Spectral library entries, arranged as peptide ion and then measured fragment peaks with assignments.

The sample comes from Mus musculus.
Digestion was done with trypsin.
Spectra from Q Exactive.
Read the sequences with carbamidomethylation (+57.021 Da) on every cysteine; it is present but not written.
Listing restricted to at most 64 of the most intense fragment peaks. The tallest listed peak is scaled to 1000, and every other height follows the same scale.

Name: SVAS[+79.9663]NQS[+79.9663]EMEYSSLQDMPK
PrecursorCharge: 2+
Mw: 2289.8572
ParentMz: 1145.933
mz_values: [129.102, 130.049, 130.085, 136.061, 138.054, 147.076, 147.112, 159.112, 175.118, 185.055, 187.107, 197.127, 199.070, 212.065, 226.081, 226.153, 227.065, 230.076, 243.108, 244.092, 244.165, 245.076, 255.107, 255.144, 258.145, 261.119, 266.122, 272.170, 295.101, 343.160, 357.176, 363.177, 375.204, 383.164, 391.167, 408.196, 409.172, 426.195, 441.206, 444.208, 490.231, 499.299, 536.254, 552.241, 569.266, 601.269, 614.326, 618.289, 729.354, 731.367, 750.304, 767.338, 818.403, 905.434, 1068.501, 1098.552, 1179.526, 1197.546, 1328.584, 1329.562, 1367.679, 1526.643, 1571.775, 1658.822]
intensity_values: [395, 223, 117, 106, 63, 224, 237, 285, 116, 98, 267, 96, 137, 118, 194, 227, 201, 474, 59, 315, 1000, 170, 105, 112, 106, 230, 63, 313, 101, 156, 60, 102, 359, 181, 63, 172, 113, 258, 123, 159, 278, 275, 62, 59, 135, 135, 201, 297, 93, 176, 142, 115, 365, 584, 557, 149, 119, 378, 250, 115, 125, 209, 132, 177]
annotation: ["y1-H2O", null, "y1-NH3", null, null, null, "y1", "a2", null, null, "b2", null, null, null, null, "y2-H2O", null, null, "internal-NQ", "internal-QD", "y2", null, null, null, "b3", null, null, null, null, null, "internal-LQD", null, "y3", null, null, null, null, null, "b5-H3PO4", "internal-SLQD", "y4", null, null, null, "b6-H3PO4", "y5-NH3", null, "y5", null, "y6", null, null, "y7", "y8", "y9", null, "y10-H2O", "y10", "y11", null, null, "y13-H3PO4", null, null]
Assignment confidence: secure, 99%